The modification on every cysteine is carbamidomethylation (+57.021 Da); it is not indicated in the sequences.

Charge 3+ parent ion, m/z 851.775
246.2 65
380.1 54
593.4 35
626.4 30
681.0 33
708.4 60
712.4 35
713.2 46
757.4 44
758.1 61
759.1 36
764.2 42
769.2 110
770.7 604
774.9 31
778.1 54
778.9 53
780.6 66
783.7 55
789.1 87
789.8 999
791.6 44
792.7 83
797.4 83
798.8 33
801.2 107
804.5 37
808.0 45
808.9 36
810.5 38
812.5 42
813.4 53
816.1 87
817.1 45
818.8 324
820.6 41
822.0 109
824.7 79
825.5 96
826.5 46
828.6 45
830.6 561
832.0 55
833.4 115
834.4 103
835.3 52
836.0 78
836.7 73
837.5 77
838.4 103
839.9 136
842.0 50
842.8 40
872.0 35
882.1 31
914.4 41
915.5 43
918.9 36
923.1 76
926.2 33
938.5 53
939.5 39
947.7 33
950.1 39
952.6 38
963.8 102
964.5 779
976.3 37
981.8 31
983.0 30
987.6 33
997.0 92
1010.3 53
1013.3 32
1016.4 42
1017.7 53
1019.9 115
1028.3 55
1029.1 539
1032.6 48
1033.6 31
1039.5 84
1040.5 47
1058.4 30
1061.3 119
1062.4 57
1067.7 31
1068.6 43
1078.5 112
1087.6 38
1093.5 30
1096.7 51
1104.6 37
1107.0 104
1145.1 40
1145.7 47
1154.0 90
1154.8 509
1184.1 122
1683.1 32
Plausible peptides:
1. VSGPGVEPHGVLREVTTEFTVDAR via the M+1 peak	75%
Peak assignments: y2+ (246.2); y6+ (708.4); y7+ (837.5); y8+ (938.5); y9+ (1039.5); y12++ (712.4); y13++ (769.2); y16++ (915.5); y17++ (963.8); y19++ (1078.5); y20++ (1107.0); y21+++ (770.7); y22++ (1184.1); y22+++ (789.8); b7+ (626.4); b11+ (1016.4); b15++ (757.4); b16++ (808.0); b18++ (923.1); b19++ (997.0); b21++ (1096.7); b22++ (1154.0); y14++ or y23+++ (818.8); y18-H2O++ or y18-NH3++ (1019.9); y8+ iso1 (939.5); y9+ iso1 (1040.5)

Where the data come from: Taxonomy: Mus musculus. The digest was prepared with trypsin. The measurements used LTQ Orbitrap Elite as the mass spectrometer and CID for fragmentation. Fragment masses are of low resolution, good to about 0.5 m/z.